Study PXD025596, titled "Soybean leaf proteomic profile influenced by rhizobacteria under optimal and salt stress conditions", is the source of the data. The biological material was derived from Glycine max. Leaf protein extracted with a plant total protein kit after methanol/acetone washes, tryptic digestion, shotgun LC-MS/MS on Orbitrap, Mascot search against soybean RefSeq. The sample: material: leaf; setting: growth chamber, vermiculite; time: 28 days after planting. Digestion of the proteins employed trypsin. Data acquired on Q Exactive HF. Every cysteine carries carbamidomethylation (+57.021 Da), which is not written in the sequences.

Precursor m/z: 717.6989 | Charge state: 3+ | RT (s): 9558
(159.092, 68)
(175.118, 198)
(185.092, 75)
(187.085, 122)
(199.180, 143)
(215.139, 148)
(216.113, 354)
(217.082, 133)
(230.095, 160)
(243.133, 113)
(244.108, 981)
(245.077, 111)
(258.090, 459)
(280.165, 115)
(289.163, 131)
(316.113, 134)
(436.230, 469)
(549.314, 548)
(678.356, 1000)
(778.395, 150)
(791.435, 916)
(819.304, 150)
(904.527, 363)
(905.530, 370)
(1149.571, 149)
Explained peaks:
y1 +R: 175.12
y2 +N: 289.16
y3 +F: 436.23
y4 +L: 549.31
y5 +E: 678.36
y6 +I: 791.44
y7 +L: 904.53
b2 +TD: 217.08
b8: 819.30
internal LT: 215.14
internal IE: 243.13
internal DE: 245.08
internal DEA: 316.11
y7 isotope: 905.53
Best candidate: TDDEAATDLTTLLIELFNR [0.99]
Modifications: none | Elemental formula: C93H151N23O35 | Calculated mass: 2150.0743 Da | Intensity explained: 63% | Backbone bonds with an ion: 9 of 18 | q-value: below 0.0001 | From protein: Carboxypeptidase (LOC100808412, K7LQ97) | Observed mass: 2150.075 Da | Order not fixed by the main ion series: T1-D2, D3-D8, L9-L12